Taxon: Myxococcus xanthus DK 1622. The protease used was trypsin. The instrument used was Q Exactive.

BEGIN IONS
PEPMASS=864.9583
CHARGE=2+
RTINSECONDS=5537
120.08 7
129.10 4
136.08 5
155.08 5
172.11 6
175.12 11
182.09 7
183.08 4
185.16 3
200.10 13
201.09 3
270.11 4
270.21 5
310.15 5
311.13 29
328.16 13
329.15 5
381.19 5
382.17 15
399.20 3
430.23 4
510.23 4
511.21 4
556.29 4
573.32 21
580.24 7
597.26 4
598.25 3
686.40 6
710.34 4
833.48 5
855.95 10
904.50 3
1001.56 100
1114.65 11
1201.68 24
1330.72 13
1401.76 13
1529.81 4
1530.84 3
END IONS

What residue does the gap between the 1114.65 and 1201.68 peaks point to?
Taking the difference yields 87.03, in agreement with serine (S), residue mass 87.03.

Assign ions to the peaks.
120.08 = immonium F | 172.11 = a2 | 175.12 = y1 | 182.09 = b2-H2O | 183.08 = b2-NH3 | 200.10 = b2 | 201.09 = internal AE | 310.15 = b3-H2O | 311.13 = b3-NH3 | 328.16 = b3 | 329.15 = internal QAE | 381.19 = b4-H2O | 382.17 = b4-NH3 | 399.20 = b4 | 510.23 = b5-H2O | 556.29 = y5-NH3 | 573.32 = y5 | 597.26 = b6-H2O | 598.25 = b6-NH3 | 686.40 = y6 | 710.34 = b7-H2O | 855.95 = precursor-H2O 2+ | 904.50 = y8 | 1001.56 = y9 | 1114.65 = y10 | 1201.68 = y11 | 1330.72 = y12 | 1401.76 = y13 | 1529.81 = y14

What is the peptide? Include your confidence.
1. QAQAESLPAFLPMGLR (confident, 99%)

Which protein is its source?
GST N-terminal domain-containing protein (MXAN_6790, Q1CXG6), residues 130 to 145.

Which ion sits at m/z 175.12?
m/z 175.12, ion y1, the last residue (R), charge 1+.